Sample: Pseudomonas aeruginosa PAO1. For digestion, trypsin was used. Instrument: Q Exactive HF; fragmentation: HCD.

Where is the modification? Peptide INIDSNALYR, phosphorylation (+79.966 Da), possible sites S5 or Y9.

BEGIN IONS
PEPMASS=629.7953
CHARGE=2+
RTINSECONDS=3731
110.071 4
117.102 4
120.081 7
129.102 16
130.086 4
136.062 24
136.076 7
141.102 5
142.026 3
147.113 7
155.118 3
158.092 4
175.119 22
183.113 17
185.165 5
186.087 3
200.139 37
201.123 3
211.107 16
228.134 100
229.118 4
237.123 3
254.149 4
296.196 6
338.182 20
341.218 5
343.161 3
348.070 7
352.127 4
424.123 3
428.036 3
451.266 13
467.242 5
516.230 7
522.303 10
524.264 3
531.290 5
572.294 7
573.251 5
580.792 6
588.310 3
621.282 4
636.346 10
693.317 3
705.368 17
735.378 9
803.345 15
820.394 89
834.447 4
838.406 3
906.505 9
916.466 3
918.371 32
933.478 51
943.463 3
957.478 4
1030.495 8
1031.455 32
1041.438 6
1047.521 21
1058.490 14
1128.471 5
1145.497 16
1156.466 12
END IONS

Position of the modification: S5. Written out: INIDS[+79.9663]NALYR. S5 accounts for y2 at 338.182, y3 at 451.266 and y5 at 636.346, which Y9 cannot do.

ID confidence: high
Ion assignments: imm Y at 136.076; y1-NH3 at 158.092; y1 at 175.119; internal NA at 186.087; a2 at 200.139; internal ID-CO at 201.123; b2-NH3 at 211.107; b2 at 228.134; internal ID at 229.118; y2 at 338.182; b3 at 341.218; internal NID at 343.161; y3 at 451.266; y8-H3PO4++ at 467.242; y8++ at 516.230; y4 at 522.303; y9-H3PO4++ at 524.264; y9++ at 573.251; parent-NH3++ at 621.282; y5 at 636.346; y6-H3PO4 at 705.368; y6 at 803.345; y7-H3PO4 at 820.394; y7 at 918.371; y8-H3PO4 at 933.478; y8 at 1031.455; y9-H3PO4 at 1047.521; y9-NH3 at 1128.471; y9 at 1145.497